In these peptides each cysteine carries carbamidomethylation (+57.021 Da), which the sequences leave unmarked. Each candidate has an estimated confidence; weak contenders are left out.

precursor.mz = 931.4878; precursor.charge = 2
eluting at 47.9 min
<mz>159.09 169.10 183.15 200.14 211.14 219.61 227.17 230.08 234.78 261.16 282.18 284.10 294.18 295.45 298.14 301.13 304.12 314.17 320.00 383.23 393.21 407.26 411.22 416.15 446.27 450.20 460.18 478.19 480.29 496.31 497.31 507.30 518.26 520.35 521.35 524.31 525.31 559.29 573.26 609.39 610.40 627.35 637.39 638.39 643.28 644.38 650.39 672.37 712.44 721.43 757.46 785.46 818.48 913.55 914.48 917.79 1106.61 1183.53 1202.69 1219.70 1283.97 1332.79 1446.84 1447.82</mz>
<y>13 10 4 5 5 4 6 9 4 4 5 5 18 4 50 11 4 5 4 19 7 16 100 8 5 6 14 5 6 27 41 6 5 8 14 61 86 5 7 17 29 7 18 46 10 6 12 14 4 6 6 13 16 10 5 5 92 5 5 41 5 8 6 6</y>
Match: DNWNILPSLSYIGVSR(me2)
Estimated confidence: 0.35
Neutral mass: 1860.961 Da
Fragment ions:
immonium W	159.09
b2	230.08
b3	416.15
y4	446.27
b5	643.28
y10	1106.61
y11	1219.70
y12	1332.79

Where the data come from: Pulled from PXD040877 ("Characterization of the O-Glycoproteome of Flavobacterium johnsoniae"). In terms of species, the sample is from Flavobacterium johnsoniae UW101. Sample details: strain: UW101; material: soluble fraction; extract: SDS-PAGE gel bands, trypsin digest. The digest was prepared with trypsin. The experiment used Orbitrap Fusion Lumos as its mass spectrometer.